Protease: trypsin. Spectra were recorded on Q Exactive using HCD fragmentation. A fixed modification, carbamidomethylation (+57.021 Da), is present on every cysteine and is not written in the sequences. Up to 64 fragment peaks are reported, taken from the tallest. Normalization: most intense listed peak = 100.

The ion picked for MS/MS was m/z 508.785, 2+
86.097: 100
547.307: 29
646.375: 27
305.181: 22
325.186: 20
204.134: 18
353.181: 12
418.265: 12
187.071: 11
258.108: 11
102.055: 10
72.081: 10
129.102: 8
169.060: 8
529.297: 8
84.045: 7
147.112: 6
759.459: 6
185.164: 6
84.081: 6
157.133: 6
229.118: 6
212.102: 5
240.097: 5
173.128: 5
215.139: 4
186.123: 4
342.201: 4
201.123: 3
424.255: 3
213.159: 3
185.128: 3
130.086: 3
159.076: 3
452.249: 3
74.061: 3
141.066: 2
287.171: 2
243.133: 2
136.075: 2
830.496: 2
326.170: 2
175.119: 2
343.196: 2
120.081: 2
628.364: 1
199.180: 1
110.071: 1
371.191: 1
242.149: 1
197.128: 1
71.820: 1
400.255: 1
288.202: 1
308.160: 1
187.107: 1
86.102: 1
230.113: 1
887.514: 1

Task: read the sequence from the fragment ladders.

The uncharged mass of the precursor at m/z 508.785 (2+) is 1015.555 Da.

The y series is read from the C-terminus and starts from water plus a proton (19.018):
y1 147.112: +128.094 = K
y2 204.134: +57.022 = G
y3 305.181: +101.047 = T
y4 418.265: +113.084 = L/I
y5 547.307: +129.042 = E
y6 646.375: +99.068 = V
y7 759.459: +113.084 = L/I
y8 830.496: +71.037 = A
y9 887.514: +57.018 = G
End of the y ladder to MH+: 129.05 = E

b ions read from the N-terminal end; the starting point is a proton (1.007):
b 187.071: +186.064 = possibly W, or A + D, or E + G
b 258.108: +71.037 = A
b 371.191: +113.083 = L/I

Matched to EGALVELTGK, 1015.555 Da calc. The ladders do not distinguish L from I.

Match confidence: 0.99
What each peak is: immonium V = 72.081, immonium T = 74.061, immonium E-H2O = 84.045, immonium K-NH3 = 84.081, immonium L/I = 86.097, a1 = 102.055, y1-H2O = 129.102, y1-NH3 = 130.086, y1 = 147.112, int(AL-CO) = 157.133, a2 = 159.076, b2-H2O = 169.060, int(AL) = 185.128, int(LV-CO) = 185.164, y2-H2O = 186.123, b2 = 187.071, y2-NH3 = 187.107, int(LT-H2O) = 197.128, int(VE-CO) = 201.123, y2 = 204.134, int(LV) = 213.159, int(LT) = 215.139, int(VE) = 229.118, a3 = 230.113, b3-H2O = 240.097, int(GAL) = 242.149, int(EL) = 243.133, b3 = 258.108, y3-H2O = 287.171, y3 = 305.181, int(LVE) = 342.201, a4 = 343.196, b4-H2O = 353.181, b4 = 371.191, y4-H2O = 400.255, y4 = 418.265, b5-H2O = 452.249, y5-H2O = 529.297, y5 = 547.307, y6-H2O = 628.364, y6 = 646.375, y7 = 759.459, y8 = 830.496, y9 = 887.514